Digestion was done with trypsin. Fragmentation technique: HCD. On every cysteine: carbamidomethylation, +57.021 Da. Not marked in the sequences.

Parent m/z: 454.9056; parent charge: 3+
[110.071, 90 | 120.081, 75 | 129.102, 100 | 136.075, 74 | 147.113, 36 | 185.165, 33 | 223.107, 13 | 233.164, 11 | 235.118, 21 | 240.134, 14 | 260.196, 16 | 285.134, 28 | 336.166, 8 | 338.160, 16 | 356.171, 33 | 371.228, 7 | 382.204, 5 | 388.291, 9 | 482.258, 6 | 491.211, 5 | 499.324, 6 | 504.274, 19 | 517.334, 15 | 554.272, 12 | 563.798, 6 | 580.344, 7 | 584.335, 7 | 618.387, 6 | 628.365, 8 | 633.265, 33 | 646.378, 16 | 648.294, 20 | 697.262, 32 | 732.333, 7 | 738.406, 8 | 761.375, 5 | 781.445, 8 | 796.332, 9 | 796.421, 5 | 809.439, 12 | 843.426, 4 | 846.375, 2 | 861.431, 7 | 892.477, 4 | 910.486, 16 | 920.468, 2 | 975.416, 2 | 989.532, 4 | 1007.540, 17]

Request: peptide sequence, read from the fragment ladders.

The precursor at m/z 454.9056 with charge 3+ has a neutral mass of 1361.695 Da.

y ions read from the C-terminal end; the starting point is water plus a proton (19.018):
y1 147.113: +128.095 = K
y2 260.196: +113.083 = L/I
y3 388.291: +128.095 = K
y4 517.334: +129.043 = E
y5 646.378: +129.044 = E
y6 809.439: +163.061 = Y
y7 910.486: +101.047 = T
y8 1007.540: +97.054 = P
Gap between the last y ion and the whole peptide (MH+): 355.16 = an unassigned stretch

b ions read from the N-terminal end; the starting point is a proton (1.007):
b? 356.171: +355.164 = an unassigned stretch
b? 554.272: +198.101 = a gap, perhaps P + T
b? 846.375: +292.103 = a gap, perhaps E + Y
b? 975.416: +129.041 = E
Final b -> MH+ less water: 369.28 = an unassigned stretch

So far the sequence reads [355.164 Da]PTYEEKLK, with masses in place of the unread parts. Leu and Ile weigh the same, so both are written L.

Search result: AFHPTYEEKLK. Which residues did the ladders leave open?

AFH weighs 355.164, for the gap of 355.164.
The whole peptide comes to 1361.698 Da, against 1361.695 measured.

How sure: 0.99
Peak identities: 129.102 -> y1-H2O, 110.071 -> Imm-H, 120.081 -> Imm-F, 136.075 -> Imm-Y, 147.113 -> y1, 356.171 -> b3, 285.134 -> internal-FH, 235.118 -> internal-HP, 504.274 -> y8++, 1007.540 -> y8, 338.160 -> b3-H2O, 646.378 -> y5, 260.196 -> y2, 910.486 -> y7, 517.334 -> y4, 809.439 -> y6, 554.272 -> b5, 388.291 -> y3, 628.365 -> y5-H2O, 336.166 -> internal-HPT, 371.228 -> internal-EKL, 563.798 -> y9-H2O++, 499.324 -> y4-H2O, 491.211 -> internal-PTYE, 382.204 -> y9+++, 892.477 -> y7-H2O, 989.532 -> y8-H2O, 846.375 -> b7, 975.416 -> b8